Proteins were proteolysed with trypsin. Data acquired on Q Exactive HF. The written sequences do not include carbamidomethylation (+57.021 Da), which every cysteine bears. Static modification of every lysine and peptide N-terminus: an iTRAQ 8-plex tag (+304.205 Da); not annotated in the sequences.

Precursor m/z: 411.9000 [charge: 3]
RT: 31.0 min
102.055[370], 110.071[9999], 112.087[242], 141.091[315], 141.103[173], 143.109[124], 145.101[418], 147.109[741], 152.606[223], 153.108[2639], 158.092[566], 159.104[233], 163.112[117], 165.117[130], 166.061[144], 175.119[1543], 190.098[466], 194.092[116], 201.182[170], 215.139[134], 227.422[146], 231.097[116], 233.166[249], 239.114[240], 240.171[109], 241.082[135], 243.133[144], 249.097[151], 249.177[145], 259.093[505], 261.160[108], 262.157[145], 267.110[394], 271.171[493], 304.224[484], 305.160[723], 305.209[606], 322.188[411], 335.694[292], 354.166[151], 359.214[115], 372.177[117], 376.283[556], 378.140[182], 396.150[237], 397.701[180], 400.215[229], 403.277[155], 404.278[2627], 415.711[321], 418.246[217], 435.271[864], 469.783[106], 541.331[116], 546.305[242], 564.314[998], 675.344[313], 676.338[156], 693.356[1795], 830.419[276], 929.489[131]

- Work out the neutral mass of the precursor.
  1232.678 Da, from (m/z − 1.00728) × 3.

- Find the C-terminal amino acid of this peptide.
  The residue is arginine (R).

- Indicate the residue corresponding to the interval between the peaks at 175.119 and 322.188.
  The difference is 147.069, which corresponds to phenylalanine (F), residue mass 147.068.

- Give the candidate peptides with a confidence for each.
  * VHEELFR (0.99)

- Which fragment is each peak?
  102.055 is immonium E | 110.071 is immonium H | 112.087 is immonium R-NH3 | 158.092 is y1-NH3 | 175.119 is y1 | 215.139 is int(EL-CO) | 231.097 is int(EE-CO) | 233.166 is int(LF-CO) | 239.114 is int(HE-CO) | 241.082 is int(EE-H2O) | 243.133 is int(EL) | 249.097 is int(HE-H2O) | 259.093 is int(EE) | 261.160 is int(LF) | 267.110 is int(HE) | 271.171 is b2²⁺ | 305.160 is y2-NH3 | 322.188 is y2 | 335.694 is b3²⁺ | 354.166 is int(EEL-H2O) | 372.177 is int(EEL) | 376.283 is a1 | 378.140 is int(HEE-H2O) | 396.150 is int(HEE) | 400.215 is b4²⁺ | 404.278 is b1 | 415.711 is y6²⁺ | 418.246 is y3-NH3 | 435.271 is y3 | 546.305 is y4-H2O | 564.314 is y4 | 675.344 is y5-H2O | 676.338 is y5-NH3 | 693.356 is y5 | 830.419 is y6

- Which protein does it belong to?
  Evolutionarily conserved signaling intermediate in Toll pathway, mitochondrial (A0A8C2R103), residues 71 to 77 (not unique: other genes encoding it, 4).

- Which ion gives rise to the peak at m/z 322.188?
  The peak at m/z 322.188 is the ion y2, which here means the last 2 residues (FR), charge 1+.